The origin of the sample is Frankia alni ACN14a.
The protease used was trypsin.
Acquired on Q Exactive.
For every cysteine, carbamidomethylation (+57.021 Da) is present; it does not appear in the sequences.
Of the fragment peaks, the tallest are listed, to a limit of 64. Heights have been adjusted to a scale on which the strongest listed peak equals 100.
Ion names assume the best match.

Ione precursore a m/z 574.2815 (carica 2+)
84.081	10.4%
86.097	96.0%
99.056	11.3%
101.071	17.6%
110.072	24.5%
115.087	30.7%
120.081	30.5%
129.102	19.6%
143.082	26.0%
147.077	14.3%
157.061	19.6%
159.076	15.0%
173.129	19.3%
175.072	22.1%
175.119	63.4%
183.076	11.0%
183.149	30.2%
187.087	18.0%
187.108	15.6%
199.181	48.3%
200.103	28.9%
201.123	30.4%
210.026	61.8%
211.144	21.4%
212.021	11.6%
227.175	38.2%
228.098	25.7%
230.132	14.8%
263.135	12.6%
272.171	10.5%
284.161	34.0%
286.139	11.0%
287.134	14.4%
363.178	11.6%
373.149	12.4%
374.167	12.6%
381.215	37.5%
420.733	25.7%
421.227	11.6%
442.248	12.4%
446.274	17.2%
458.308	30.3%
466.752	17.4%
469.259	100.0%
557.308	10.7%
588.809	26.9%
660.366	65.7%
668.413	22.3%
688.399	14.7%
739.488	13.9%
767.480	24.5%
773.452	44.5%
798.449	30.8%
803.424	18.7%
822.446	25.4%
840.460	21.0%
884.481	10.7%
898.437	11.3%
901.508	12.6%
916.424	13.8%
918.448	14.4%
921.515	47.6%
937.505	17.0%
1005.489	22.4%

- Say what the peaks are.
  175.12 -> y1 +R | 446.27 -> y4 +SAL | 688.40 -> y6 +LE | 803.42 -> y7 +D | 918.45 -> y8 +D | 1005.49 -> y9 +S | 143.08 -> b2 +AA | 557.31 -> y5-H2O | 115.09 -> a2 | 86.10 -> L/I immonium

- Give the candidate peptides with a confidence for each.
  AASDDLESALR
Estimated probability: 99%
Probably co-isolated: ILVADRVPPPA [z=2] - 187.11 -> y2 | 227.18 -> b2 | 284.16 -> y3 | 381.22 -> y4 | 668.41 -> b6 | 767.48 -> b7 | 822.45 -> y8 | 921.52 -> y9